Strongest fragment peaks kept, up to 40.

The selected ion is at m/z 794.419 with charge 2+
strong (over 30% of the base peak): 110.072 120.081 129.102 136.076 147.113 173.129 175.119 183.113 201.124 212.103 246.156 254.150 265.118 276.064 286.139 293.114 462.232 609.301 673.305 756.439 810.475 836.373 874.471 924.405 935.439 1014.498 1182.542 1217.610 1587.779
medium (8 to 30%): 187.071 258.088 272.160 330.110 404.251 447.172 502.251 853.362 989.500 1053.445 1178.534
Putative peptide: VTAVDLDPAM(ox)LEVAK 0.90
PTMs: oxidation on M10; Chemical formula: C69H118N16O24S; Calculated monoisotopic mass: 1586.8226 Da; Explained intensity: 34%; Cleavages seen: 6 of 14
Fragment assignments: {"147.113": "y1", "874.471": "y8", "989.500": "y9", "1217.610": "y11", "201.124": "b2", "272.160": "b3", "129.102": "y1-H2O", "810.475": "y8-CH4SO", "183.113": "b2-H2O", "254.150": "b3-H2O", "173.129": "a2", "286.139": "internal AVD"}

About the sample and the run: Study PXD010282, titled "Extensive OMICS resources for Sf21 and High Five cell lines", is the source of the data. Species listed for the study: Spodoptera frugiperda and Trichoplusia ni. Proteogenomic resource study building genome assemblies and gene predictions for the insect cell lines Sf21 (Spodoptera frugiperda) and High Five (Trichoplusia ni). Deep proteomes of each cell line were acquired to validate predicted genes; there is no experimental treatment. Recorded for this sample: strain: Sf21; material: cells; extract: tryptic peptides, high pH reversed-phase prefractionated; method: MaxQuant Andromeda peak list, HCD FTMS. Protease used: trypsin. Peaks come from MaxQuant's processed lists, in which most multiply charged fragments are given as 1+.